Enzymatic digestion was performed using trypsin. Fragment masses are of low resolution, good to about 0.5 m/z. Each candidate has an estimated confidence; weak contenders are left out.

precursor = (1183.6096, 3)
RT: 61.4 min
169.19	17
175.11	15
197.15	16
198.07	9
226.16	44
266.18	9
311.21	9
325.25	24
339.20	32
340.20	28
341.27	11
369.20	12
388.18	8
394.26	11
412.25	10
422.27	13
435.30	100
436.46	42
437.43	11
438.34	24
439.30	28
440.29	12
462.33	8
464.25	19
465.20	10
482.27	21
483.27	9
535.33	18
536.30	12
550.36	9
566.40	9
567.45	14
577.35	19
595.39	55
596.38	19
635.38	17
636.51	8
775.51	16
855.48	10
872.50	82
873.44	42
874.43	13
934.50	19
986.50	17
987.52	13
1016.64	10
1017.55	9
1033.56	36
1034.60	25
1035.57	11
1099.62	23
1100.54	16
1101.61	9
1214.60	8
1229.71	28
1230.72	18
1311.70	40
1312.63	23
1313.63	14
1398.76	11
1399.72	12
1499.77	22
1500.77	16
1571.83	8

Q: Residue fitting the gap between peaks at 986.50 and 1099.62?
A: Difference 113.12, in line with leucine or isoleucine (L/I) (residue mass 113.08).

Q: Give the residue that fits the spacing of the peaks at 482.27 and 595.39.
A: Between the peaks lies a gap of 113.12, matching leucine or isoleucine (L/I), for which the residue mass is 113.08.

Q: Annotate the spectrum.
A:
ion	m/z
y1+ +R	175.11
y3+ +PY	435.30
y4+ +D	550.36
y6+ +PQ	775.51
y7+ +P	872.50
y8+ +N	986.50
y9+ +L	1099.62
y10+ +D	1214.60
y11+ +P	1311.70
y12+ +S	1398.76
y13+ +T	1499.77
b4+	369.20
b5+ +L	482.27
b6+ +L	595.39
b9+ +PNQ	934.50
b10+ +V	1033.56
b12+ +PV	1229.71
y7-NH3+	855.48
b5-H2O+	464.25
b6-H2O+	577.35
b20-H2O++ or b10-NH3+	1016.64
b5+ iso1	483.27
b6+ iso1	596.38
y7+ iso1	873.44
y8+ iso1	987.52
b10+ iso1	1034.60
y9+ iso1	1100.54
b12+ iso1	1230.72
y11+ iso1	1312.63
y12+ iso1	1399.72
y13+ iso1	1500.77

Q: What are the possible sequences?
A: GSHSLLPNQVPVPQLPVQSATSPDLNPPQDPYR
Probability correct: 99%
Could also be: none close

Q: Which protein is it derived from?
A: Transcription factor 4 (Tcf4, Q60722), residues 462 to 494.

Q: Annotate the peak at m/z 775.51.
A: That's y6+ at m/z 775.51, in other words the last 6 residues (PQDPYR), charge 1+.